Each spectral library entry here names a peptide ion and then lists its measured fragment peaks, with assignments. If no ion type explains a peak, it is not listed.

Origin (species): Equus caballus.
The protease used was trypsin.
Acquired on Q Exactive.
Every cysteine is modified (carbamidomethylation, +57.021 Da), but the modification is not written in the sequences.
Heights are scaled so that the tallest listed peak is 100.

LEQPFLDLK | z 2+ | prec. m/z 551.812
130.087 = 41 "y1-NH3"
147.113 = 71 "y1"
201.124 = 9 "internal LD-CO"
215.139 = 100 "a2"
229.119 = 5 "internal LD"
233.165 = 12 "internal FL-CO"
240.098 = 14 "internal EQ-H2O"
242.187 = 7 "y2-H2O"
243.134 = 41 "b2"
245.129 = 40 "internal PF"
258.108 = 8 "internal EQ"
260.197 = 73 "y2"
261.160 = 7 "internal FL"
358.214 = 13 "internal PFL"
371.193 = 5 "b3"
375.224 = 35 "y3"
376.187 = 27 "internal FLD"
473.240 = 65 "internal PFLD"
488.308 = 20 "y4"
586.324 = 12 "internal PFLDL"
635.377 = 15 "y5"
732.430 = 59 "y6"
842.478 = 13 "y7-H2O"
843.464 = 22 "y7-NH3"
ID confidence: 99%

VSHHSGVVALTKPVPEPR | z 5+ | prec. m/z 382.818
157.108 = 5 "y1-H2O"
158.092 = 17 "y1-NH3"
159.113 = 3 "a2"
175.119 = 80 "y1"
254.162 = 4 "y2-H2O"
255.145 = 11 "y2-NH3"
272.172 = 100 "y2"
299.172 = 4 "y5²⁺"
325.223 = 8 "internal KPV"
352.676 = 3 "b7²⁺"
401.215 = 5 "y3"
402.213 = 4 "b8²⁺"
461.225 = 4 "b4"
480.256 = 3 "y4-H2O"
498.268 = 14 "y4"
577.284 = 3 "a6"
587.269 = 5 "b6-H2O"
597.334 = 4 "y5"
605.280 = 13 "b6"
676.354 = 11 "a7"
686.335 = 4 "b7-H2O"
694.389 = 14 "y6"
704.347 = 30 "b7"
803.418 = 7 "b8"
874.452 = 3 "b9"
ID confidence: 99%

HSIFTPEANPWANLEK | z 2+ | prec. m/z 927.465
130.087 = 8 "y1-NH3"
147.113 = 10 "y1"
159.092 = 4 "W immonium"
173.128 = 8 "internal SI-CO"
186.087 = 6 "internal AN"
197.104 = 13 "a2"
199.108 = 4 "internal TP"
200.140 = 3 "internal NL-CO"
201.124 = 6 "internal SI"
207.088 = 17 "b2-H2O"
212.103 = 3 "internal NP"
225.098 = 100 "b2"
228.135 = 6 "internal NL"
233.165 = 3 "internal IF-CO"
249.123 = 3 "internal FT"
256.145 = 13 "internal PW-CO"
261.161 = 2 "internal IF"
276.155 = 9 "y2"
284.139 = 12 "internal PW"
298.140 = 6 "internal PEA"
299.172 = 3 "internal ANL"
310.187 = 3 "a3"
320.172 = 11 "b3-H2O"
338.182 = 25 "b3"
348.193 = 2 "internal SIF"
355.177 = 10 "internal PWA"
357.177 = 3 "internal NLE"
389.240 = 6 "y3"
412.183 = 17 "internal PEAN"
457.256 = 7 "a4"
467.240 = 3 "b4-H2O"
469.220 = 13 "internal ANPW"
485.251 = 12 "b4"
503.283 = 15 "y4"
509.236 = 3 "internal PEANP"
558.303 = 3 "a5"
568.288 = 19 "b5-H2O"
574.320 = 14 "y5"
582.304 = 8 "internal PWANL"
586.299 = 11 "b5"
667.321 = 2 "b12-H2O²⁺"
711.346 = 4 "internal PWANLE"
760.399 = 2 "y6"
812.393 = 3 "b7"
840.428 = 6 "y7-NH3"
857.452 = 32 "y7"
883.430 = 3 "b8"
971.494 = 6 "y8"
979.466 = 7 "b9-H2O"
997.476 = 12 "b9"
1042.537 = 5 "y9"
1251.599 = 4 "y11-NH3"
1268.629 = 21 "y11"
1369.677 = 5 "y12"
1516.740 = 4 "y13"
ID confidence: 99%